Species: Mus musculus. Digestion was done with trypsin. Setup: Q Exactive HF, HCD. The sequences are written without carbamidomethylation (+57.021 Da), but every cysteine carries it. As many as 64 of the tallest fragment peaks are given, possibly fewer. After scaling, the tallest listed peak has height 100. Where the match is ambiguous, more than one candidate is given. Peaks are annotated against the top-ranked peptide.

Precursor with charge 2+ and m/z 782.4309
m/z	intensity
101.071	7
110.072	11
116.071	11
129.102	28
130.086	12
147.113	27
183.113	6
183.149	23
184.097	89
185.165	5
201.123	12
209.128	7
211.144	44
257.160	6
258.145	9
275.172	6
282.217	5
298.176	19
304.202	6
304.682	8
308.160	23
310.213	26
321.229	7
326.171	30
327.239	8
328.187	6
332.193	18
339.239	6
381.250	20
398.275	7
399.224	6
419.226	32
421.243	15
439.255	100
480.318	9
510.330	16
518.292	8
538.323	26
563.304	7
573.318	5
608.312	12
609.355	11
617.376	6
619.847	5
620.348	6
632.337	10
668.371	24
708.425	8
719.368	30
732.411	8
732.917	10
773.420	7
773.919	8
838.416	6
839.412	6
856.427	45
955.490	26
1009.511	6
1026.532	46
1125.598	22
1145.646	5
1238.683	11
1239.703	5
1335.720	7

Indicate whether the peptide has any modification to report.
Yes. The peptide carries the following: succinylation on K1.

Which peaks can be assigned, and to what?
101.071 (Imm-Q) | 110.072 (Imm-H) | 129.102 (y1-H2O) | 130.086 (y1-NH3) | 147.113 (y1) | 183.149 (internal PL-CO) | 201.123 (a1) | 211.144 (internal PL) | 257.160 (y2-H2O) | 258.145 (y2-NH3) | 275.172 (y2) | 298.176 (a2) | 308.160 (b2-H2O) | 310.213 (internal PLV) | 326.171 (b2) | 332.193 (y3) | 381.250 (internal PLVA) | 419.226 (y4) | 421.243 (b3-H2O) | 439.255 (b3) | 480.318 (internal PLVAV) | 510.330 (a4) | 518.292 (y5) | 538.323 (b4) | 563.304 (y11^2) | 573.318 (b10^2) | 609.355 (b5) | 617.376 (internal PLVAVH) | 619.847 (y12^2) | 620.348 (y12^2+i) | 632.337 (y6) | 668.371 (y13^2) | 708.425 (b6) | 719.368 (y7) | 773.420 (p-H2O^2) | 773.919 (p-NH3^2) | 838.416 (y8-H2O) | 839.412 (y8-H2O+i) | 856.427 (y8) | 955.490 (y9) | 1009.511 (y10-NH3) | 1026.532 (y10) | 1125.598 (y11) | 1238.683 (y12)

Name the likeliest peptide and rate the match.
1) K(succ)PLVAVHSNVSGQK - 99%

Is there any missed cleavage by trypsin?
None were missed.

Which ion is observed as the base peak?
m/z 439.255 is assigned as b3, that is, the first 3 residues (KPL), charge 1+.

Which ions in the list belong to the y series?
y1, y2, y3, y4, y5, y6, y7, y8, y9, y10, y11, y12 and y13.

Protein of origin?
Malonyl-CoA-acyl carrier protein transacylase, mitochondrial (Mcat, Q8R3F5), residues 290 to 303.